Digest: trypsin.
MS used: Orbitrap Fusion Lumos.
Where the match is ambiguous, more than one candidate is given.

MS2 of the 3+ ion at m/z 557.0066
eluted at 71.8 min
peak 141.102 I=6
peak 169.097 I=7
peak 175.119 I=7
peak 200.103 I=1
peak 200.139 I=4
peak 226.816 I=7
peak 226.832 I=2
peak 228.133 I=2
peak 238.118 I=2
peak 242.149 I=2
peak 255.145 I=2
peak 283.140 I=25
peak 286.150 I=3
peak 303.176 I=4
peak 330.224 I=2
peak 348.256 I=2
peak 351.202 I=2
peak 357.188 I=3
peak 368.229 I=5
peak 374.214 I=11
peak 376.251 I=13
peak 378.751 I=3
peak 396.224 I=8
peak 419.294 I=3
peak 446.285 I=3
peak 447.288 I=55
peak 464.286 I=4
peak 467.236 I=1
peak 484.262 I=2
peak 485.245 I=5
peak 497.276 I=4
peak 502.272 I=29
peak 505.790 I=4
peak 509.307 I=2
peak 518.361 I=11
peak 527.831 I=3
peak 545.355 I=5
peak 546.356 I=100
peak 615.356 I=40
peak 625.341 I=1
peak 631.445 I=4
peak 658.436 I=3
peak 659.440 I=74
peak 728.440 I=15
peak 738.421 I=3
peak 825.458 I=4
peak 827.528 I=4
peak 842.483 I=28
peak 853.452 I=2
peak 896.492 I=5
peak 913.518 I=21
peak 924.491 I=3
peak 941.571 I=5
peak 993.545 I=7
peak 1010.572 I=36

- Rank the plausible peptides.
  1) (+304.21)-AAVLPANLIQAQR, 0.99

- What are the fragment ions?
  y1 (175.12), y2 (303.18), y3 (374.21), y4 (502.27), y5 (615.36), y6 (728.44), y7 (842.48), y8 (913.52), y9 (1010.57), y9++ (505.79), b1 (376.25), b2 (447.29), b3 (546.36), b4 (659.44), b6 (827.53), b7 (941.57), y2-NH3 (286.15), y3-NH3 (357.19), y4-H2O (484.26), y4-NH3 (485.25), y7-NH3 (825.46), y8-NH3 (896.49), y9-NH3 (993.55), y9-NH3++ (497.28), a1 (348.26), a2 (419.29), a3 (518.36), a4 (631.45), internal-PA-CO (141.10), internal-PA (169.10), internal-QA (200.10), internal-NL-CO (200.14), internal-NL (228.13), internal-IQ (242.15), internal-PAN (283.14), internal-LPAN (396.22), internal-PANLI (509.31)

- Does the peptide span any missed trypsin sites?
  Zero missed sites.

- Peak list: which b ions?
  b1, b2, b3, b4, b6 and b7.